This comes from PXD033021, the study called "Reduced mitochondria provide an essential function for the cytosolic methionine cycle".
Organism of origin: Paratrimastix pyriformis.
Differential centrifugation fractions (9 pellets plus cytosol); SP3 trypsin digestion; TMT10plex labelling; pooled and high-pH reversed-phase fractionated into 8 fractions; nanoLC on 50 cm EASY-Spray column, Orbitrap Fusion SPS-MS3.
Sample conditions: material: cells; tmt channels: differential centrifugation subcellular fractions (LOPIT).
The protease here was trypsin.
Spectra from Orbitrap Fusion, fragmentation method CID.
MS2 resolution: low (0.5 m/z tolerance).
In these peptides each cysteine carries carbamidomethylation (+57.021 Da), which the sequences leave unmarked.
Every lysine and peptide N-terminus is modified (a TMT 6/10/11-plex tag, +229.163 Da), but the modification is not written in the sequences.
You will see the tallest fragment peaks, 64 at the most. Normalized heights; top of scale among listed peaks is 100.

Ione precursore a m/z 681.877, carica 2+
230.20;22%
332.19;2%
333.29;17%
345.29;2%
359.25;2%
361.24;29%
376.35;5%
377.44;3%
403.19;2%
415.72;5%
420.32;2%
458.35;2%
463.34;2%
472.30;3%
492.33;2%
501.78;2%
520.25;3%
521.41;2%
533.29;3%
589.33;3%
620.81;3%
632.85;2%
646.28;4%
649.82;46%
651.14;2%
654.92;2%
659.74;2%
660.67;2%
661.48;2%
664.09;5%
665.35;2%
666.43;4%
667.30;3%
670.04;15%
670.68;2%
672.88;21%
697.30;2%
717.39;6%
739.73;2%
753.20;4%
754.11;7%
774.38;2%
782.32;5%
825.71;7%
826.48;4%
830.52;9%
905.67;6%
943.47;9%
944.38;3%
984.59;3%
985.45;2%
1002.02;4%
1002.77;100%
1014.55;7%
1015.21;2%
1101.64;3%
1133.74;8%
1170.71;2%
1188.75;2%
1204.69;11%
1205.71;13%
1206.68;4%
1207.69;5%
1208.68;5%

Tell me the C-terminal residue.
R, arginine.

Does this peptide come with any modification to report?
The answer is no.

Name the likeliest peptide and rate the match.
{"MPMQLLASSR": "99%"}

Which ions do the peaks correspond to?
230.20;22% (unassigned)
332.19;2% (unassigned)
333.29;17% (a1)
345.29;2% (unassigned)
359.25;2% (unassigned)
361.24;29% (b1)
376.35;5% (unassigned)
377.44;3% (unassigned)
403.19;2% (unassigned)
415.72;5% (unassigned)
420.32;2% (y4)
458.35;2% (b2)
463.34;2% (unassigned)
472.30;3% (unassigned)
492.33;2% (unassigned)
501.78;2% (y9++)
520.25;3% (unassigned)
521.41;2% (unassigned)
533.29;3% (y5)
589.33;3% (b3)
620.81;3% (unassigned)
632.85;2% (unassigned)
646.28;4% (y6)
649.82;46% (unassigned)
651.14;2% (unassigned)
654.92;2% (unassigned)
659.74;2% (unassigned)
660.67;2% (unassigned)
661.48;2% (unassigned)
664.09;5% (unassigned)
665.35;2% (unassigned)
666.43;4% (unassigned)
667.30;3% (unassigned)
670.04;15% (unassigned)
670.68;2% (unassigned)
672.88;21% (parent-H2O++)
697.30;2% (unassigned)
717.39;6% (b4)
739.73;2% (unassigned)
753.20;4% (unassigned)
754.11;7% (unassigned)
774.38;2% (y7)
782.32;5% (unassigned)
825.71;7% (unassigned)
826.48;4% (unassigned)
830.52;9% (b5)
905.67;6% (y8)
943.47;9% (b6)
944.38;3% (b6 13C)
984.59;3% (y9-H2O)
985.45;2% (unassigned)
1002.02;4% (unassigned)
1002.77;100% (y9)
1014.55;7% (b7)
1015.21;2% (unassigned)
1101.64;3% (b8)
1133.74;8% (unassigned)
1170.71;2% (b9-H2O)
1188.75;2% (b9)
1204.69;11% (unassigned)
1205.71;13% (unassigned)
1206.68;4% (unassigned)
1207.69;5% (unassigned)
1208.68;5% (unassigned)

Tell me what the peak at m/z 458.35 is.
The peak at m/z 458.35 comes from b2, that is, the first 2 residues (MP), charge 1+.

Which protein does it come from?
Aladin (PAPYR_3242, A0ABQ8UN41), residues 99 to 108.

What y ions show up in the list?
y4, y5, y6, y7, y8 and y9.

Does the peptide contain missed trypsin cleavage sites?
Missed sites: 0.